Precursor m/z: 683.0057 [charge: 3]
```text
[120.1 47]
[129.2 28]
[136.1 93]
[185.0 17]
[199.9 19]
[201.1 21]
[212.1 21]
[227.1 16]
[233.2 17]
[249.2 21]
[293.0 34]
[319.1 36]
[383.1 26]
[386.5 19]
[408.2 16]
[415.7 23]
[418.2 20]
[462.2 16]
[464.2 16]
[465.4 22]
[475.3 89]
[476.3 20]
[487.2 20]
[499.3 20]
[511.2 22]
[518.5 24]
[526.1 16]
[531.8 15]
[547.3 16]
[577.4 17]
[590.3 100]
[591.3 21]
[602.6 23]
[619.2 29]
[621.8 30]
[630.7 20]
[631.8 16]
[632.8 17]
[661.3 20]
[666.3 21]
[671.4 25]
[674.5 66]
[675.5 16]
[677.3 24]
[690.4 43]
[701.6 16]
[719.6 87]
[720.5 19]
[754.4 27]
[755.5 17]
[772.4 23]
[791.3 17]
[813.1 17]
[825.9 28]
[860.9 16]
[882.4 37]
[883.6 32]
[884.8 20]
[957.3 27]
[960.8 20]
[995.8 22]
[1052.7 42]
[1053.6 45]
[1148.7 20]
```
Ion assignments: y3 +SGR 319.1; y4 +V 418.2; y6 +DG 590.3; y7 +E 719.6; y8 +Y 882.4; b9 1052.7; b7-H2O 772.4; y5 or b4 475.3; prec-H2O+++ 677.3; Imm-F 120.1; Imm-Y 136.1; y6 M+1 591.3; y7 M+1 720.5
Sequences that fit:
1. TPIYTLTFDLYEDGVSGR (strong, 90%)
PTMs: none
Chemical formula: C93H139N21O31
Precursor error: +0.3 ppm
Explained intensity: 36%
Neutral mass: 2045.995 Da

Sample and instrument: The sample originates from Methylorubrum extorquens PA1. Peptides were produced with trypsin as the protease. MS instrument: Orbitrap Fusion | fragmentation: HCD. Low-resolution MS/MS; allow 0.5 m/z on fragment masses.